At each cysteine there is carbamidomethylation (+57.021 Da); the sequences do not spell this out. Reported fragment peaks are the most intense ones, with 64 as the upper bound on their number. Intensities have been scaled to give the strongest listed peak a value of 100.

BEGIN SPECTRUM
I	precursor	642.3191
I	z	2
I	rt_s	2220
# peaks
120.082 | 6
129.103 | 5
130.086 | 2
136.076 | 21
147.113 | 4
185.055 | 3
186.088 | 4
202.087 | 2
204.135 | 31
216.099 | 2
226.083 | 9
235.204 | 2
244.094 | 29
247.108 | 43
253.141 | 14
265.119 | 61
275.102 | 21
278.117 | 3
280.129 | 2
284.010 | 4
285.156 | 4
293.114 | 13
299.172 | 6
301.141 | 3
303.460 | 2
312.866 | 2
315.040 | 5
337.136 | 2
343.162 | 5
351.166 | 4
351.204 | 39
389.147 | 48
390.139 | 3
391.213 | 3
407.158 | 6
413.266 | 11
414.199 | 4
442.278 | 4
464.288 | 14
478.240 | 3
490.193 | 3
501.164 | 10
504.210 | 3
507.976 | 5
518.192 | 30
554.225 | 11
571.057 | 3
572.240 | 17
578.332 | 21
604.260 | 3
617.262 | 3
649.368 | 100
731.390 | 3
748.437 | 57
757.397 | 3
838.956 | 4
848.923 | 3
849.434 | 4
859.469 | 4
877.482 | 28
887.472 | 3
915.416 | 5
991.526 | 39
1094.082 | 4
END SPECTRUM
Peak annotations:
- 147.113: y1
- 204.135: y2
- 351.204: y3
- 464.288: y4
- 578.332: y5
- 649.368: y6
- 748.437: y7
- 877.482: y8
- 991.526: y9
- 293.114: b2
- 407.158: b3
- 129.103: y1-18
- 130.086: y1-17
- 859.469: y8-18
- 275.102: b2-18
- 389.147: b3-18
- 518.192: b4-18
- 617.262: b5-18
- 915.416: b8-18
- 265.119: a2
- 186.088: internal-AN
- 216.099: internal-NE-28
- 226.083: internal-NE-18
- 244.094: internal-NE
- 278.117: internal-YN
- 285.156: internal-VAN
- 299.172: internal-ANL
- 343.162: internal-NEV
- 414.199: internal-NEVA
- 120.082: immonium F
- 136.076: immonium Y
Potential peptides:
1) EYNEVANLFGK - secure
Calculated monoisotopic mass: 1282.6194 Da; Precursor error: +3.3 ppm; Intensity explained: 77%; Backbone bonds with an ion: 9 of 10; From protein: Protein mono-ADP-ribosyltransferase PARP11 (PARP11, Q9NR21); Residues: 149-159; Species: Homo sapiens; Order not shown by the fragments: E1-Y2

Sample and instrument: Sample origin: Homo sapiens. Fragmentation was carried out by HCD.